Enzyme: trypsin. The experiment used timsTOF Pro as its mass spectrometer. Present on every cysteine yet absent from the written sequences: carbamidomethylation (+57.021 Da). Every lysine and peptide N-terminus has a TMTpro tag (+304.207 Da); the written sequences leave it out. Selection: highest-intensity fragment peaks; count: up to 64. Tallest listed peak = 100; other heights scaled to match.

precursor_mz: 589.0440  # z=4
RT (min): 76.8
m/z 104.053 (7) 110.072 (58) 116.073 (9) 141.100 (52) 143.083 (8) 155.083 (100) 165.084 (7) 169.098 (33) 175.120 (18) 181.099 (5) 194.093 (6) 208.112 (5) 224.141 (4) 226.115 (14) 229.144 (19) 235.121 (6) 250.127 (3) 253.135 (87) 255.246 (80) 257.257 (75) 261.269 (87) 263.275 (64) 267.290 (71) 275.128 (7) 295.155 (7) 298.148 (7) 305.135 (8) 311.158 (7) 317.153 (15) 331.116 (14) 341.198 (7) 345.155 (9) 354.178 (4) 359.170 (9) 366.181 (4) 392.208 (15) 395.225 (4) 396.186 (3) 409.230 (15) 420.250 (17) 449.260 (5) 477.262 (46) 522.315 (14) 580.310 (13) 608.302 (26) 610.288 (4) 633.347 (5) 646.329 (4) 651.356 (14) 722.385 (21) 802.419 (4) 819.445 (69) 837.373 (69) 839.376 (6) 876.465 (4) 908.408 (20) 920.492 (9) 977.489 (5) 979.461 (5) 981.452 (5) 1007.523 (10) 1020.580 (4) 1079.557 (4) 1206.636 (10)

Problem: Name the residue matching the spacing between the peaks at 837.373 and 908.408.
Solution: Taking the difference yields 71.035, in agreement with alanine (A), residue mass 71.037.

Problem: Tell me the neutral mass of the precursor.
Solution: 2352.147 Da, from (m/z − 1.00728) × 4.

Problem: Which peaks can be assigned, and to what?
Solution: 104.053 imm M | 110.072 imm H | 175.120 y1 | 392.208 y3-NH3 | 409.230 y3 | 477.262 b2 | 522.315 y4 | 580.310 a3 | 608.302 b3 | 633.347 y5-H2O | 651.356 y5 | 802.419 y7-NH3 | 819.445 y7 | 837.373 b6 | 908.408 b7 | 920.492 y8 | 1007.523 y9

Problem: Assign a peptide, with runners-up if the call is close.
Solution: DGMGGDAAAPGAASTPAELPHR
Posterior probability: 99%
Close rivals: none

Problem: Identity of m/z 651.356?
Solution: m/z 651.356 corresponds to y5, i.e. the last 5 residues (ELPHR), charge 1+.